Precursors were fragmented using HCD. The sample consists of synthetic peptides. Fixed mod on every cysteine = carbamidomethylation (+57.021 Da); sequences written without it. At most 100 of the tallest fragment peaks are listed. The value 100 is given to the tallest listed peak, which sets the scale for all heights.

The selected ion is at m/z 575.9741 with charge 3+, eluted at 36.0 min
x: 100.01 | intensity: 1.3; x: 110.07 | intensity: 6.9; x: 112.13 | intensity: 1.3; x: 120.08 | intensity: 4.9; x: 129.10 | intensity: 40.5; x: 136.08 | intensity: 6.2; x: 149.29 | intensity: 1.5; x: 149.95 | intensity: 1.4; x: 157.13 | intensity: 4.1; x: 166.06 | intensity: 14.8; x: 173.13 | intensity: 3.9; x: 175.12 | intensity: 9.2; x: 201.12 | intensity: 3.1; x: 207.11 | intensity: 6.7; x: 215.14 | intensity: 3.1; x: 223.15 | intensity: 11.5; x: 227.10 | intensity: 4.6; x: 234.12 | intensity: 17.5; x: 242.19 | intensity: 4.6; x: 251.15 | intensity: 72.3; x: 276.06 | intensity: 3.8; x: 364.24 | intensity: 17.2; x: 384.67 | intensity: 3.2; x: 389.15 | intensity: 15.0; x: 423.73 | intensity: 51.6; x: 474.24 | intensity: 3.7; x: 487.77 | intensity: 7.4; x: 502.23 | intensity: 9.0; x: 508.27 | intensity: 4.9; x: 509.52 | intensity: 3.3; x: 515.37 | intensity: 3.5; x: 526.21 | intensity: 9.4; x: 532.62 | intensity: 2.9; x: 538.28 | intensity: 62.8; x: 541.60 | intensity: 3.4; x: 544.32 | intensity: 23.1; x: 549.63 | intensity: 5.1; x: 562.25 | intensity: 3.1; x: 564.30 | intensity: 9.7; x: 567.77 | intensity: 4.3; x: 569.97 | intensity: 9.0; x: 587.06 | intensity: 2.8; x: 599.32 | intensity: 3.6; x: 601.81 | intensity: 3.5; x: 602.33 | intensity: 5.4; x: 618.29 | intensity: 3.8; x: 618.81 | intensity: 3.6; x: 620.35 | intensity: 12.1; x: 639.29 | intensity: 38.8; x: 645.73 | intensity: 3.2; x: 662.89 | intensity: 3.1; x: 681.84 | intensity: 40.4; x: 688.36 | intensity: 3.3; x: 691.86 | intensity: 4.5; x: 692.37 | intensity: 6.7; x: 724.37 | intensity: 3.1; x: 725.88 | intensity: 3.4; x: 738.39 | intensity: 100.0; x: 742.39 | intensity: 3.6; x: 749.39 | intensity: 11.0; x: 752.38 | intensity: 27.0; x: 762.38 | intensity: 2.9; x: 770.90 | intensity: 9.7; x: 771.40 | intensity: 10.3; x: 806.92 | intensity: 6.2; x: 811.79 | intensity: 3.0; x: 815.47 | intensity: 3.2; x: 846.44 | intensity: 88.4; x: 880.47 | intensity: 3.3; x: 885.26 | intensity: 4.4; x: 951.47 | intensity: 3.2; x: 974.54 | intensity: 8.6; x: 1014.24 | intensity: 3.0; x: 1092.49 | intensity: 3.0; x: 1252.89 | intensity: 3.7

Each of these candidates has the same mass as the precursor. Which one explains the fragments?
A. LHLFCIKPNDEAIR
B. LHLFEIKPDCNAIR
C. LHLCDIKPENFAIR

Candidate C.

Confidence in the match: secure, 99%
Peak identities: 110.07: imm(H), 120.08: imm(F), 175.12: y1, 223.15: a2, 227.10: int(PE), 242.19: int(IK), 251.15: b2, 276.06: int(CD), 364.24: b3, 389.15: int(LCD), 423.73: y7²⁺, 487.77: y8²⁺, 502.23: int(LCDI), 526.21: int(HLCD), 538.28: y13³⁺, 544.32: y9²⁺, 569.97: parent-H2O³⁺, 620.35: y5, 639.29: b5, 681.84: y11²⁺, 738.39: y12²⁺, 749.39: y6, 752.38: b6, 806.92: y13²⁺, 846.44: y7, 880.47: b7, 974.54: y8